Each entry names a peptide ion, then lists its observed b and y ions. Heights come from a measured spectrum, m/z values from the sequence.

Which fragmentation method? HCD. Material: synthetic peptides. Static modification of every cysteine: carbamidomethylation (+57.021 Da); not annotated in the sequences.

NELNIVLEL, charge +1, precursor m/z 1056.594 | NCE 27
584.304[100.00] b5
471.220[86.57] b4
683.372[60.30] b6
357.177[42.43] b3
244.093[29.37] b2
925.499[22.24] b8
796.456[17.49] b7
261.145[3.96] y2

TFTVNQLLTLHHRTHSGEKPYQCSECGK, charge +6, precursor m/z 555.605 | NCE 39
364.165[100.00] y3
249.123[85.45] b2
147.113[78.12] y1
204.134[59.28] y2
740.270[44.09] y6
350.171[38.11] b3
580.240[35.45] y5
1128.445[33.37] y9
493.208[26.51] y4
449.239[18.32] b4
564.726[18.24] y9²⁺
687.639[14.14] y17³⁺
868.329[12.02] y7
563.282[9.79] b5

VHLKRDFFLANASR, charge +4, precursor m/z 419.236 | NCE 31
447.231[100.00] y4
237.135[63.53] b2
333.188[58.35] y3
522.293[58.25] b8²⁺
262.151[43.51] y2
518.268[30.35] y5
175.119[29.66] y1
578.835[25.76] b9²⁺
350.219[13.84] b3
614.353[11.39] b10²⁺
448.759[10.05] b7²⁺
224.119[4.01] y4²⁺
671.375[3.73] b11²⁺
375.224[3.62] b6²⁺
348.531[2.81] b8³⁺
167.098[2.48] y3²⁺
1043.578[2.20] b8
386.226[1.48] b9³⁺
749.442[1.48] b6
896.510[1.40] b7
631.352[1.28] y6
299.508[1.25] b7³⁺
259.638[1.05] y5²⁺
525.623[0.56] y13³⁺
317.711[0.45] b5²⁺

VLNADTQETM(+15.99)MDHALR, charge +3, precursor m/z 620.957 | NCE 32
213.160[100.00] b2
175.119[91.16] y1
824.856[77.64] y14²⁺
674.803[66.41] y11²⁺
496.299[56.49] y4
732.316[56.30] y12²⁺
990.450[50.39] y8
1119.492[44.60] y9
1119.499[44.60] b10
767.835[40.89] y13²⁺
359.240[40.72] y3
327.203[34.81] b3
611.326[32.23] y5
889.402[31.98] y7
288.203[26.46] y2
495.728[18.95] y8²⁺
624.279[18.95] y10²⁺
881.398[17.14] y15²⁺
1247.551[14.60] y10
560.250[13.11] y9²⁺
445.205[5.41] y7²⁺

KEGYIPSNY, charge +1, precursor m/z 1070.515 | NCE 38
480.209[100.00] y4
258.145[89.50] b2
296.124[73.10] y2
478.230[68.80] b4
591.314[51.27] b5
383.156[36.72] y3
315.166[36.65] b3
182.081[20.58] y1
593.293[10.85] y5

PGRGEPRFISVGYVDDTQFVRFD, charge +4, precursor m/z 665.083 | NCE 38
627.341[100.00] b12²⁺
708.873[69.09] b13²⁺
683.351[46.34] y5
873.434[35.82] b16²⁺
437.214[26.10] y3
549.296[24.57] b10²⁺
815.920[24.57] b15²⁺
536.283[18.54] y4
134.045[17.79] y1
912.457[15.12] y7
598.830[14.56] b11²⁺
811.410[14.06] y6
758.407[12.60] b14²⁺
1142.511[11.10] y9
155.081[9.19] b2
281.113[8.90] y2
1027.484[8.31] y8
505.780[6.88] b9²⁺
923.958[5.87] b17²⁺
987.987[5.59] b18²⁺
449.238[5.07] b8²⁺

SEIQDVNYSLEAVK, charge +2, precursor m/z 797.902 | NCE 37
217.082[100.00] b2
646.377[21.66] y6
317.218[20.36] y3
330.166[20.20] b3
446.261[19.37] y4
923.483[18.80] y8
147.113[17.32] y1
1137.579[15.50] y10
559.345[12.87] y5
809.440[12.67] y7
246.181[11.90] y2
1022.552[9.08] y9
1265.637[5.27] y11
573.251[4.15] b5
458.225[2.14] b4
949.426[1.34] b8
1378.721[0.90] y12

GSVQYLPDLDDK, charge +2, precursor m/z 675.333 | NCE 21
702.330[100.00] y6
978.478[65.09] y8
815.415[49.07] y7
648.335[30.62] b6
553.772[29.54] y9²⁺
603.306[22.40] y10²⁺
535.251[19.56] b5
372.188[18.62] b4
1106.536[17.85] y9
244.129[8.40] b3
377.167[5.33] y3
490.251[4.74] y4
262.140[3.79] y2
973.499[2.94] b9
605.278[2.60] y5
1088.526[2.26] b10
351.669[1.32] y6²⁺
147.113[1.18] y1
745.388[1.14] b7
646.822[0.99] y11²⁺
145.061[0.85] b2
1205.605[0.69] y10
1203.553[0.62] b11
408.211[0.57] y7²⁺
860.415[0.43] b8

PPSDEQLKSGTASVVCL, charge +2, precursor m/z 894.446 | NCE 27
292.133[100.00] y2
748.883[59.33] b15²⁺
767.357[56.84] b7
699.349[54.88] b14²⁺
895.452[36.11] b8
391.201[30.74] y3
1496.759[29.79] b15
1397.691[29.69] b14
749.386[29.59] y7
828.898[25.63] b16²⁺
654.273[20.23] b6
649.815[19.54] b13²⁺
397.172[18.96] b4
1211.590[14.21] b12
1021.535[11.77] y10
1140.553[10.33] b11
845.919[10.26] y16²⁺
1298.622[10.08] b13
526.214[9.88] b5
982.484[7.98] b9
1134.619[5.44] y11
893.440[5.15] y9
577.301[5.10] y5
606.299[4.75] b12²⁺
1391.720[4.28] y13
490.269[4.25] y4
132.102[3.89] y1
1039.505[3.88] b10
282.145[3.15] b3

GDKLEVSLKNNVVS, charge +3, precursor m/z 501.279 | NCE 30
599.825[100.00] b11²⁺
106.050[30.88] y1
649.359[27.27] b12²⁺
205.118[27.15] y2
642.346[24.41] b6
543.277[19.30] b5
414.235[14.16] b4
842.462[9.52] b8
542.803[6.21] b10²⁺
660.367[4.77] y6
301.151[4.66] b3
970.557[3.78] b9
418.230[3.38] y4
698.893[3.01] b13²⁺
532.273[2.98] y5
365.193[1.80] b7²⁺

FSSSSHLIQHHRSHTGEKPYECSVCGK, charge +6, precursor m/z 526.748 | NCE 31
364.165[100.00] y3
710.296[96.78] y6
550.265[95.90] y5
677.976[65.53] y17³⁺
723.662[47.88] y18³⁺
204.134[43.26] y2
235.108[39.48] b2
1099.455[36.04] y9
463.233[35.96] y4
839.339[31.01] y7
707.310[28.59] y12²⁺
147.113[23.35] y1
804.043[22.01] y20³⁺
766.348[19.40] y19³⁺
841.737[17.30] y21³⁺
1002.402[14.54] y8
757.834[14.47] y13²⁺
355.652[11.92] y6²⁺
614.278[9.69] y10²⁺